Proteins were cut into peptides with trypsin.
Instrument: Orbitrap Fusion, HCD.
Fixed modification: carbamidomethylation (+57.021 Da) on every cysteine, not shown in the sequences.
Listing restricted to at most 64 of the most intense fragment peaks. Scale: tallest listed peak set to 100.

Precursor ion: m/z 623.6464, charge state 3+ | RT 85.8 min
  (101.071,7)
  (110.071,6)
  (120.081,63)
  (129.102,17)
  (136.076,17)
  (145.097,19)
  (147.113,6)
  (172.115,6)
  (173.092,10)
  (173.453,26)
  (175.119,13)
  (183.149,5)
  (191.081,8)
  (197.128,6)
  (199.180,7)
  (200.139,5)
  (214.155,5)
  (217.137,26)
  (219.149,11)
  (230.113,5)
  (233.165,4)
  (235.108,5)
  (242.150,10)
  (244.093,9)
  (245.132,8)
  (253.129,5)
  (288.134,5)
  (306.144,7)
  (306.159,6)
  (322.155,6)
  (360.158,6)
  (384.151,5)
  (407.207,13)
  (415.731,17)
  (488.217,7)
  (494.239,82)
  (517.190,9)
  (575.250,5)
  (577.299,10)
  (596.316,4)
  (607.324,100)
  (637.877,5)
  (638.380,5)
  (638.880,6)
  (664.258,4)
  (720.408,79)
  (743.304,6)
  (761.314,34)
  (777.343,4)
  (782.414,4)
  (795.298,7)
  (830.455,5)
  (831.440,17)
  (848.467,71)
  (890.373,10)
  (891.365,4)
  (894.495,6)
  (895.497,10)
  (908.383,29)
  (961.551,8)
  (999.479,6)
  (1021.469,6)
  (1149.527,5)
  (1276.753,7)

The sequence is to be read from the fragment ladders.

The precursor's neutral mass is 1867.917 Da, given m/z 623.6464 and charge 3+.

y ions: C-terminus first, starting mass water plus a proton (19.018):
y1 175.119: +156.101 = R
y2 306.159: +131.040 = M
y3 407.207: +101.048 = T
y4 494.239: +87.032 = S
y5 607.324: +113.085 = L/I
y6 720.408: +113.084 = L/I
y7 848.467: +128.059 = Q
y8 961.551: +113.084 = L/I
Mass difference, last y ion to MH+: 907.37 = residues not identified by this step

b series from the N-terminal end, starting value H+ (1.007):
b2 245.132: +244.125 = a gap that could be F + P, or L/I + M
b3 360.158: +115.026 = D
b4 488.217: +128.059 = Q
b5 575.250: +87.033 = S
b? 761.314: +186.064 = a gap that could be W, or A + D, or E + G
b? 908.383: +147.069 = F
b? 1021.469: +113.086 = L/I
b? 1149.527: +128.058 = Q

What the steps support is {244.125}DQS{186.064}FLQLLSTMR; they leave the rest open. Each L may be isoleucine.

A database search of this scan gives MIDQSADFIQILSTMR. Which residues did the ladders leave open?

244.125 = MI (calculated 244.125)
186.064 = AD (calculated 186.064)
Its calculated mass is 1867.917 Da, and the precursor gives 1867.917.

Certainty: 0.99
Interpreted peaks:
- y1+, 175.119
- y2+, 306.159
- y3+, 407.207
- y4+, 494.239
- y5+, 607.324
- y6+, 720.408
- y7+, 848.467
- y8+, 961.551
- b2+, 245.132
- b3+, 360.158
- b4+, 488.217
- b5+, 575.250
- b7+, 761.314
- b8+, 908.383
- b9+, 1021.469
- b10+, 1149.527
- y7-H2O+, 830.455
- y7-NH3+, 831.440
- y7-H2O++, 415.731
- b7-H2O+, 743.304
- b8-H2O+, 890.373
- a2+, 217.137
- int. IQ-CO, 214.155
- int. IQ, 242.150
- int. DQ, 244.093
- immonium Q, 101.071
- immonium F, 120.081